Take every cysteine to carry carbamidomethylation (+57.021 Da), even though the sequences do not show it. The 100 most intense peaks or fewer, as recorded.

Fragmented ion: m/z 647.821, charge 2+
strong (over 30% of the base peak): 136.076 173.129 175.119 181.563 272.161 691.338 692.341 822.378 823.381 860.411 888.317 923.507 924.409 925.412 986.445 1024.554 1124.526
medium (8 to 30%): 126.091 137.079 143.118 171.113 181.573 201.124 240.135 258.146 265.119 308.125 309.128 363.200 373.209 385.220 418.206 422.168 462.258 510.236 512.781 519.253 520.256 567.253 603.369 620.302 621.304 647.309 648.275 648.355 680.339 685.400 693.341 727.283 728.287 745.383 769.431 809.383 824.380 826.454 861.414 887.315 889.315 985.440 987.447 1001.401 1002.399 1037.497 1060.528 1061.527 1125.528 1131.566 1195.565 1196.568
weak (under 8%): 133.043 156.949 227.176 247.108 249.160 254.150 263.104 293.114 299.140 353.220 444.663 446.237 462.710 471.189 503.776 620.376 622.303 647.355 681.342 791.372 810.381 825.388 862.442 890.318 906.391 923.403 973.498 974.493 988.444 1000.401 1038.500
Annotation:
  175.12 y_1 +R
  363.20 y_3 +ST
  510.24 y_4 +M(ox)
  680.34 y_5 +K(ac)
  809.38 y_6 +E
  924.41 y_7 +D
  462.71 y_7++
  1037.50 y_8 +I
  519.25 y_8++
  1124.53 y_9 +S
  1195.57 y_10 +A
  171.11 b_2 +VA
  258.15 b_3 +S
  446.24 y_4-CH4SO
  745.38 y_6-CH4SO
  791.37 y_6-H2O
  860.41 y_7-CH4SO
  973.50 y_8-CH4SO
  1060.53 y_9-CH4SO
  1131.57 y_10-CH4SO
  240.14 b_3-H2O
  353.22 b_4-H2O
  143.12 a_2
  254.15 internal-ASI-H2O
  272.16 internal-ASI
  126.09 K(ac)-NH3 immonium
  681.34 y_5 isotope
  810.38 y_6 isotope
  861.41 y_7-CH4SO isotope
  925.41 y_7 isotope
  974.49 y_8-CH4SO isotope
  1038.50 y_8 isotope
  1061.53 y_9-CH4SO isotope
  1125.53 y_9 isotope
  1196.57 y_10 isotope
What it could be:
1. VASIDEK(ac)M(ox)STR (prob. 0.99)
Modifications: acetylation on K7 and oxidation on M8
Elemental formula: C52H91N15O21S
Theoretical neutral mass: 1293.6235 Da
Matched intensity: 38%
Protein: 5-methyltetrahydropteroyltriglutamate--homocysteine methyltransferase (MET6, P05694)
Organism: Saccharomyces cerevisiae
Precursor neutral mass: 1293.627 Da
Order taken from the database: S9-T10

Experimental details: organism=Saccharomyces cerevisiae. Cleaved with trypsin. Acquisition: HCD on Orbitrap Eclipse.